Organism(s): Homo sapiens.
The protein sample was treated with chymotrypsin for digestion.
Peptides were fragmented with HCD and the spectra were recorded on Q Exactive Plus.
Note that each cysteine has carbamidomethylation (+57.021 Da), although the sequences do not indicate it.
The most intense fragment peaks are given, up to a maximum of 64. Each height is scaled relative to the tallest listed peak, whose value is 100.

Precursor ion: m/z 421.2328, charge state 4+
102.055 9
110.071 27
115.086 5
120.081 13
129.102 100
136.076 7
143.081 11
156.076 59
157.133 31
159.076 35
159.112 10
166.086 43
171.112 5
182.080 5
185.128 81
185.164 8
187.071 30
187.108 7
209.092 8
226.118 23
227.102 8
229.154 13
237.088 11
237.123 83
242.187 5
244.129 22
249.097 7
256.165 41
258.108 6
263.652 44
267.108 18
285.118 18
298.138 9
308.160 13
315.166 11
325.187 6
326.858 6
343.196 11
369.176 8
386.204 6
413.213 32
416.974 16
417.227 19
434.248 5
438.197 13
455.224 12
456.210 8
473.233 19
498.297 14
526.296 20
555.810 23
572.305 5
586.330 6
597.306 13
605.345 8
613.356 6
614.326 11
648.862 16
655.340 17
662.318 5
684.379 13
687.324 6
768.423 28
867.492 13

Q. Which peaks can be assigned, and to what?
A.
102.055  Imm-E
110.071  Imm-H
115.086  int. AA-CO
143.081  int. AA
156.076  y1
159.076  int. AS
159.112  int. SV-CO
187.071  int. DA
187.108  int. SV
226.118  b2-H2O
227.102  b2-NH3
237.123  b5++
242.187  int. LK
244.129  b2
258.108  int. DAA
263.652  y4++
267.108  y2-H2O
285.118  y2
298.138  b3-NH3
315.166  b3
343.196  b10+++
369.176  b4-NH3
386.204  b4
413.213  y3
416.974  prec-NH3++++
417.227  prec-NH3++++ isotope
434.248  y7++
455.224  b5-H2O
456.210  b5-NH3
473.233  b5
498.297  y8++
526.296  y4
555.810  y9++
572.305  b6
605.345  y10++
648.862  y11++
655.340  y5
684.379  y12++
687.324  b7
768.423  y6
867.492  y7

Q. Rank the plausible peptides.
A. KDAASVDKVLELKEH
Reliability: 99%

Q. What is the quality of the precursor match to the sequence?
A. By calculation the m/z is 421.2334, which means an error of -1.5 ppm.

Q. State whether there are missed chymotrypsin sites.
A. 2; cleavage was missed after L10 and L12.

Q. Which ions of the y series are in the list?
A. y1, y2, y3, y4, y5, y6, y7, y8, y9, y10, y11 and y12.